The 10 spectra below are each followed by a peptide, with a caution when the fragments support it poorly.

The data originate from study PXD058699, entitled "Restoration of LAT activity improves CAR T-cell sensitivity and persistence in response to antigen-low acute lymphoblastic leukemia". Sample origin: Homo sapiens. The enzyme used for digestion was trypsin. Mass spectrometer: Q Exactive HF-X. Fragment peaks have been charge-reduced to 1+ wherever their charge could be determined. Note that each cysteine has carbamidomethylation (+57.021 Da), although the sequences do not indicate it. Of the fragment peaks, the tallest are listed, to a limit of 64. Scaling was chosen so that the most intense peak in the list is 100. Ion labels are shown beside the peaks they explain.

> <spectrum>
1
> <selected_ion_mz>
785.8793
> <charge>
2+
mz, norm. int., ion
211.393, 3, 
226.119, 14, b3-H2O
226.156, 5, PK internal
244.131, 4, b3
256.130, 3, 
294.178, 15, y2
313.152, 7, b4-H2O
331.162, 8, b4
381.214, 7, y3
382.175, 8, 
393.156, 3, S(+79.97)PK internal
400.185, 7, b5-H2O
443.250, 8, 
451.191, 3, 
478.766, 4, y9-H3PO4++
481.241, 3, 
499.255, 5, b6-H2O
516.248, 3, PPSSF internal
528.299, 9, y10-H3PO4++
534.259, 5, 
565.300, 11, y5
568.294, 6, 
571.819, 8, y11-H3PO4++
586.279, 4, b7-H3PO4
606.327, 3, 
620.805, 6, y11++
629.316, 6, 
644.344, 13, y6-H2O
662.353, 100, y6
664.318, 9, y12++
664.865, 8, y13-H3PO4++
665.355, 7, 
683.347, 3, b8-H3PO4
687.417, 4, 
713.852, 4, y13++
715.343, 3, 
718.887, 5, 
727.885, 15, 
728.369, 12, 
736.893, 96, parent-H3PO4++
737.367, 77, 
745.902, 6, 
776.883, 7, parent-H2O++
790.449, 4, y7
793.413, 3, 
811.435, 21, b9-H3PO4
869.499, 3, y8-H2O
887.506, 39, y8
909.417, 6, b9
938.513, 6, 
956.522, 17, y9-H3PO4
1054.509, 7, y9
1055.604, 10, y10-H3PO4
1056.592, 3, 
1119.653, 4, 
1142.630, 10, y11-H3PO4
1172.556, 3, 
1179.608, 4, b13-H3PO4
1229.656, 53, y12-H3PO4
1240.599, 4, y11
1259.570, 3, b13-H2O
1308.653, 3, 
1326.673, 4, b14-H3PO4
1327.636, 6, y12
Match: GSVSSVS(+79.97)PKPPSSFK (99%)
Mods: phosphorylation on S7
Matched intensity: 73%
Bonds covered: 10 of 14
From protein: Denticleless protein homolog (DTL, Q9NZJ0)

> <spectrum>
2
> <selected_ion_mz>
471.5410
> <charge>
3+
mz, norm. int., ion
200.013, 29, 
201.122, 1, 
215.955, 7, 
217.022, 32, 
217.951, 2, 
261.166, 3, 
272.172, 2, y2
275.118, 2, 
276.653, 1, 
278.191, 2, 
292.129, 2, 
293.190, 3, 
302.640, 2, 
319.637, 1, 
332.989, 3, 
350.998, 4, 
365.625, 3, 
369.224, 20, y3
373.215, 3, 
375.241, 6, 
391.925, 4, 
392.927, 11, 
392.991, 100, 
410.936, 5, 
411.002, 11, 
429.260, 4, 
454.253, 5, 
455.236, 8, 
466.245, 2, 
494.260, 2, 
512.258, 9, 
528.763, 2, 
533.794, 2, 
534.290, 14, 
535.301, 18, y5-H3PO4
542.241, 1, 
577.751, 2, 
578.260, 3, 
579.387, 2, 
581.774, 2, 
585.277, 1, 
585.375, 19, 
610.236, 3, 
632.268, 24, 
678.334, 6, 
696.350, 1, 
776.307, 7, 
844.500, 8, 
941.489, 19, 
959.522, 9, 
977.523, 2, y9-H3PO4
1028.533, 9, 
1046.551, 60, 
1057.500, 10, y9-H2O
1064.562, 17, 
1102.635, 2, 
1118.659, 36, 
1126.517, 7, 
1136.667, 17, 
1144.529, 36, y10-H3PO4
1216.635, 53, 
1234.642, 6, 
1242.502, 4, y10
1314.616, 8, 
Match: GLS(+79.97)GQRTPS(+79.97)PPR (60%); GLSGQRT(+79.97)PS(+79.97)PPR (20%); GLS(+79.97)GQRT(+79.97)PSPPR (5%)
From protein: Rootletin (CROCC, Q5TZA2)

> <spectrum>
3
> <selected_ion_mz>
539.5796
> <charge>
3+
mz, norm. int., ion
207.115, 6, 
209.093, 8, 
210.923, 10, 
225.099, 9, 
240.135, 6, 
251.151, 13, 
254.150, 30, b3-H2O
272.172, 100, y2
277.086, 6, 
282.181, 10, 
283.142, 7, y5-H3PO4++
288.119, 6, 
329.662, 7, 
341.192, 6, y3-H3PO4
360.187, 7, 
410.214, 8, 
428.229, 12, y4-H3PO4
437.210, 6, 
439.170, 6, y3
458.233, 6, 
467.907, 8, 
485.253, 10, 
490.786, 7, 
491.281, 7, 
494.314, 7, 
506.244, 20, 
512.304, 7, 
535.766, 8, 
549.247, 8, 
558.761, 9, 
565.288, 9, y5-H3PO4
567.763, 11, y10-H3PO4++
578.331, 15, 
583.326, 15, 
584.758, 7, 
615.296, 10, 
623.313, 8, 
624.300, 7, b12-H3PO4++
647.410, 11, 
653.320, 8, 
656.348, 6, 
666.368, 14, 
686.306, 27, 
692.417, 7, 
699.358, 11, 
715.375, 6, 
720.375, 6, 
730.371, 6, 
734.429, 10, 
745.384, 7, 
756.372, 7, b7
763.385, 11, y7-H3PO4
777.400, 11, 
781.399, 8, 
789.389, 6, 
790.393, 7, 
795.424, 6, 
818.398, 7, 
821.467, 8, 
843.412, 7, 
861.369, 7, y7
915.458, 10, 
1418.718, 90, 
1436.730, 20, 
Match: ASLLHSM(+15.99)PTHSS(+79.97)PR (90%)
Mods: oxidation on M7 and phosphorylation on S12
Matched intensity: 28%
Bonds covered: 3 of 13
From protein: CLIP-associating protein 2 (CLASP2, O75122)

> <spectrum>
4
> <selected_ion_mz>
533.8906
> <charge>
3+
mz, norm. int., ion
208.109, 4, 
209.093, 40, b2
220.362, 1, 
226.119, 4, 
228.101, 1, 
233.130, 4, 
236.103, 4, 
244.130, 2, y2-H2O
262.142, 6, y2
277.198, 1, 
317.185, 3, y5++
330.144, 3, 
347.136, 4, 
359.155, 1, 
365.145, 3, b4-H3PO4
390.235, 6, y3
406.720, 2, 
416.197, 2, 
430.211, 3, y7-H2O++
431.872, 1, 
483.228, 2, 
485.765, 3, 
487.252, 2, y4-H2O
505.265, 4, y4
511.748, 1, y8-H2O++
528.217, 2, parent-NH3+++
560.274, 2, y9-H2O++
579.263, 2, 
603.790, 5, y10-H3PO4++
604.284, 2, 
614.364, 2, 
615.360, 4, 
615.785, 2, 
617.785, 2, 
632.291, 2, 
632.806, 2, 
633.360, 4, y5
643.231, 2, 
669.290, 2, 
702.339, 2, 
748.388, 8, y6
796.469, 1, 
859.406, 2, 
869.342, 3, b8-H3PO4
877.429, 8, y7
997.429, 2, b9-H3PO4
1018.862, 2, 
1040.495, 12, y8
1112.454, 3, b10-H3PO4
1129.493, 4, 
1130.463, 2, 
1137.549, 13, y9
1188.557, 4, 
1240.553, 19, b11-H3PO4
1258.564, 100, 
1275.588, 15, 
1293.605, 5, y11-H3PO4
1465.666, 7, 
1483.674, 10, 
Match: (-17.03)-QPSS(+79.97)PYEDKDKDK (98%)
Mods: cyclisation to pyroglutamate on the N-terminus and phosphorylation on S4
Matched intensity: 43%
Bonds covered: 9 of 12
From protein: Serine/arginine repetitive matrix protein 2 (SRRM2, Q9UQ35)

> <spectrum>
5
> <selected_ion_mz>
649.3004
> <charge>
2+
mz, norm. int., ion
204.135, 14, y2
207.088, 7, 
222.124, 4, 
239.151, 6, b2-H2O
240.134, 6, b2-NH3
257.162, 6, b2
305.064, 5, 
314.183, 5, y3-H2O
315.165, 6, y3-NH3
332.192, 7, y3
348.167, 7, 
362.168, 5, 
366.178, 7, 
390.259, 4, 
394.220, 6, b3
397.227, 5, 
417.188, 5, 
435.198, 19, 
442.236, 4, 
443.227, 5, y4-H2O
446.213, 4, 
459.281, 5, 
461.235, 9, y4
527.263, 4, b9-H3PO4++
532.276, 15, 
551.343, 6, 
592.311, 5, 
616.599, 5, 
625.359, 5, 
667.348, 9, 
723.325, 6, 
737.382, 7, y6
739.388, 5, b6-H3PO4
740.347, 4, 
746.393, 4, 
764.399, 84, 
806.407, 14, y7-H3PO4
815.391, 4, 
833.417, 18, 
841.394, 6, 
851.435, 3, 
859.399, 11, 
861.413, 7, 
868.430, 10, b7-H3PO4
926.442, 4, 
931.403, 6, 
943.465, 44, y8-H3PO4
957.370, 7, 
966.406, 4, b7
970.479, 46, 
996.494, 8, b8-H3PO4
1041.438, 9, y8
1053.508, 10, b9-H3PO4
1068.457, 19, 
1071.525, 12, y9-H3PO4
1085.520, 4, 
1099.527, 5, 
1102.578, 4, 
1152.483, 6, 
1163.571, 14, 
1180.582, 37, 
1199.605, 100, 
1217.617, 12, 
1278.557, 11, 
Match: KQHS(+79.97)YIEQGK (99%)
Mods: phosphorylation on S4
Matched intensity: 26%
Bonds covered: 6 of 9
From protein: Transcriptional repressor CTCF (CTCF, P49711)

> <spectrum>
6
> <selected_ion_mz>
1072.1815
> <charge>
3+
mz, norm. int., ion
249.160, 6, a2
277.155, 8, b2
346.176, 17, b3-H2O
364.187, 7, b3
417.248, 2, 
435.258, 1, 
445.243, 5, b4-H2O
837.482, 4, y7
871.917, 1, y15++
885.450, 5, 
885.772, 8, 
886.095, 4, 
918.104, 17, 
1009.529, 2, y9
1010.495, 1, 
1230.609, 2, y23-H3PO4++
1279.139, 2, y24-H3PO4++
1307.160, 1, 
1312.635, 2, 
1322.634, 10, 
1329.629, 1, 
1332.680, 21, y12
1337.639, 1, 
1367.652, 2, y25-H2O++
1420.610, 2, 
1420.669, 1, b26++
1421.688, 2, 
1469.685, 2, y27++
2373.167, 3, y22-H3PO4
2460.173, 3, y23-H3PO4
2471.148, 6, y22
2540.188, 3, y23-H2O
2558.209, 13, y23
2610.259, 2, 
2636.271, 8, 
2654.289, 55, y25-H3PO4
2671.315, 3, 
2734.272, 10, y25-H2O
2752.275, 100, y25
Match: YLSVPPSPNISTSESRS(+79.97)PPEGDTTLFLSR (65%); YLSVPPSPNISTSES(+79.97)RSPPEGDTTLFLSR (15%); other (20%)

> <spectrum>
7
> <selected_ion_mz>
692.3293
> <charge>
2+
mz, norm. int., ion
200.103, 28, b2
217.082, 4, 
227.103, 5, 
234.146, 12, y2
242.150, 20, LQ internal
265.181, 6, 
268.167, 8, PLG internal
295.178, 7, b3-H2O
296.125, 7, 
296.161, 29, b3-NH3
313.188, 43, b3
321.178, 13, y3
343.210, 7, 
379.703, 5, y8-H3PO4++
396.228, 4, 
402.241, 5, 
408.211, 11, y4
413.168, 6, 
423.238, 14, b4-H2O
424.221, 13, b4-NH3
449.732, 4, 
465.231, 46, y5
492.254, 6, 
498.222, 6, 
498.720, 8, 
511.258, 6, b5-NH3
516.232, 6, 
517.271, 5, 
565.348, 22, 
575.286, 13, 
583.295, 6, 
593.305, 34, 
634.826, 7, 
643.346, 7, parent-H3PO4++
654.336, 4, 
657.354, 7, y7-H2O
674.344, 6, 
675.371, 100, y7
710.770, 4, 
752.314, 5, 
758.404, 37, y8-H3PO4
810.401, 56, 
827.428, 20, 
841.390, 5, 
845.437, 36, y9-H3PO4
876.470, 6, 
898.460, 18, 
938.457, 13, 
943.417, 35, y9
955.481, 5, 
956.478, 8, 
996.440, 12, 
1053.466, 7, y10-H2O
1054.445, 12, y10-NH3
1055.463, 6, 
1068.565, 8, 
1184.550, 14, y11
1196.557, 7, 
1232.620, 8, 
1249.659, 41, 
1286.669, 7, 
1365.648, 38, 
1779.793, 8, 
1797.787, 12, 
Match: QALQST(+79.97)PLGSSSK (99%)
Mods: phosphorylation on T6
Matched intensity: 53%
Bonds covered: 8 of 12
From protein: Protein transport protein Sec16A (SEC16A, O15027)

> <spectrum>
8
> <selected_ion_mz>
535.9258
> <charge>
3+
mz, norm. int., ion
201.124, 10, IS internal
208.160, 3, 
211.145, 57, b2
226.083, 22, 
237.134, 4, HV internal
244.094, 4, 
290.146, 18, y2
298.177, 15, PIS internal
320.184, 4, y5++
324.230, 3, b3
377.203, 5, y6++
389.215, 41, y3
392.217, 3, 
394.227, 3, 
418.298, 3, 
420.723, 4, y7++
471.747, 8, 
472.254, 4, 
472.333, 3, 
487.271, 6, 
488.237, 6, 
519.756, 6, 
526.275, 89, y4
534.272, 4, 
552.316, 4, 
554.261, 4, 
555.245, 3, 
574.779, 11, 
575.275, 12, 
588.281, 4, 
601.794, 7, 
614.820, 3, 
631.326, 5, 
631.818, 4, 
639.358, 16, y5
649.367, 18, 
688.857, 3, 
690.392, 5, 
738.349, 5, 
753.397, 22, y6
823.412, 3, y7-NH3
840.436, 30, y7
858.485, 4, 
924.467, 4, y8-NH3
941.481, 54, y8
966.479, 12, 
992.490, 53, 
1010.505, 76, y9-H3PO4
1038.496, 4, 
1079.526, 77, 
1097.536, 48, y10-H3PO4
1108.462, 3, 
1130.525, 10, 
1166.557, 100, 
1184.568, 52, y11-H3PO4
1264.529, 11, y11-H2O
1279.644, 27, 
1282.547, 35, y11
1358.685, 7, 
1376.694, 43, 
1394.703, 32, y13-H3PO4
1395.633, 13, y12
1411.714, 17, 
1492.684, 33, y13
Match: LPISSS(+79.97)TSNLHVDR (70%); LPISS(+79.97)STSNLHVDR (15%); LPIS(+79.97)SSTSNLHVDR (10%)
From protein: Tetratricopeptide repeat protein 7B (TTC7B, Q86TV6)

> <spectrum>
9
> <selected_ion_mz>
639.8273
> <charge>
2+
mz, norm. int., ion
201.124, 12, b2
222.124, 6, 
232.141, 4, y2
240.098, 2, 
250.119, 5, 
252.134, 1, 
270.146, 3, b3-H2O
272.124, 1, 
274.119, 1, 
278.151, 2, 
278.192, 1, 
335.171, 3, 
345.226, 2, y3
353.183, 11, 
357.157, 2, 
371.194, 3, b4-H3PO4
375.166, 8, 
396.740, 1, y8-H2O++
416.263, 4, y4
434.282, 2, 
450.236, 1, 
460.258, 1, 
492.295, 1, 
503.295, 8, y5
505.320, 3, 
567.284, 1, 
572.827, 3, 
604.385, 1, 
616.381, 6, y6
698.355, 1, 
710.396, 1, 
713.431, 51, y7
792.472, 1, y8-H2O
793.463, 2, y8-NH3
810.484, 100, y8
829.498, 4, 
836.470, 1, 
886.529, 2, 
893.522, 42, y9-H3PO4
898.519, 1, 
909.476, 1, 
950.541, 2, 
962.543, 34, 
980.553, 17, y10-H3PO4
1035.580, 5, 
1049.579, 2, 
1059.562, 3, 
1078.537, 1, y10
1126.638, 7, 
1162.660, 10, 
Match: LSST(+79.97)PPLSALGR (90%); LSS(+79.97)TPPLSALGR (10%)
Mods: phosphorylation on T4
Matched intensity: 66%
Bonds covered: 8 of 11
From protein: Integrator complex subunit 1 (INTS1, Q8N201)

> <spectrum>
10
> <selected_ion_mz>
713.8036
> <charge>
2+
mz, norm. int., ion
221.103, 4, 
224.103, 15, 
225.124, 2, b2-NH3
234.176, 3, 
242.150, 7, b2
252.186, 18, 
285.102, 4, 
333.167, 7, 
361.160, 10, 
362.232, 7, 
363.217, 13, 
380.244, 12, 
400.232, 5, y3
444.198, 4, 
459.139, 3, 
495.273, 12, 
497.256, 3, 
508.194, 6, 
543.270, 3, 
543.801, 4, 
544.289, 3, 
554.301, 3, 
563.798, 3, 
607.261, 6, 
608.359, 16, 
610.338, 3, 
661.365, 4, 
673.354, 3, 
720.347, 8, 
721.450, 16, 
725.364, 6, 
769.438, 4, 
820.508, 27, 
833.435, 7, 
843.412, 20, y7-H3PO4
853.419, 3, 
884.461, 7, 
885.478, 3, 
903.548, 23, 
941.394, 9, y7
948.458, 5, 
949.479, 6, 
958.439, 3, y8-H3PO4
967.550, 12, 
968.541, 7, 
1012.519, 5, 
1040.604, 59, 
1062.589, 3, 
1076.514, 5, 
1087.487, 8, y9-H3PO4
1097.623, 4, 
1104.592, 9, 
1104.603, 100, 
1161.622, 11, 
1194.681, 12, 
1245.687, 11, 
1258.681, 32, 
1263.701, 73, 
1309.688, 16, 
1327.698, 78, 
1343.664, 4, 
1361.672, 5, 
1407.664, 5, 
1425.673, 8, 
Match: LQEDPNYS(+79.97)PQR (90%)
Mods: phosphorylation on S8
Matched intensity: 7%
Bonds covered: 3 of 10
From protein: Large proline-rich protein BAG6 (BAG6, P46379)